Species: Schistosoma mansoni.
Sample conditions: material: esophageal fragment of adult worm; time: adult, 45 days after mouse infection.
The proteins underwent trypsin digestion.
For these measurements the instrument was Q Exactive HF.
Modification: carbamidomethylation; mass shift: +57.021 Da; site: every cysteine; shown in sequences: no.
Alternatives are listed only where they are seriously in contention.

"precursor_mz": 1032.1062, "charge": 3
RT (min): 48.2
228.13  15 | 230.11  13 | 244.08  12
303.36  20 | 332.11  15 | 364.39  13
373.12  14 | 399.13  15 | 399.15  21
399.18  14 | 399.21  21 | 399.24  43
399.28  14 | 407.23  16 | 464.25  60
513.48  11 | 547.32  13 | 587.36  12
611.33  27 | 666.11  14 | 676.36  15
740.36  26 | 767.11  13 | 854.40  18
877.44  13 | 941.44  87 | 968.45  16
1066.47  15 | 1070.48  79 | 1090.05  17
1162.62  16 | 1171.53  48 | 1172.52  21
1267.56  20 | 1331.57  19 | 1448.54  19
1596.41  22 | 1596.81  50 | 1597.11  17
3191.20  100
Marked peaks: 941.44: y8 | 1070.48: y9 | 464.25: y4 | 1171.53: y10 | 611.33: y5 | 740.36: y6 | 1267.56: y11-CH4SO | 1331.57: y11 | 854.40: y7 | 407.23: y3 | 228.13: b2 | 332.11: SED internal | 877.44: y8-CH4SO | 547.32: y5-CH4SO
What it could be: {"INTDQTNSTTQSEDVECTESNEFGM[Oxidation]IK": 0.90}
Mods: oxidation on M25
Molecular formula: C123H196N34O55S2
Calculated mass: 3093.3027 Da
Mass error: -1.9 ppm
Matched intensity: 45%
Backbone bonds with an ion: 10 of 26
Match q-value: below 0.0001
Measured neutral mass: 3093.297 Da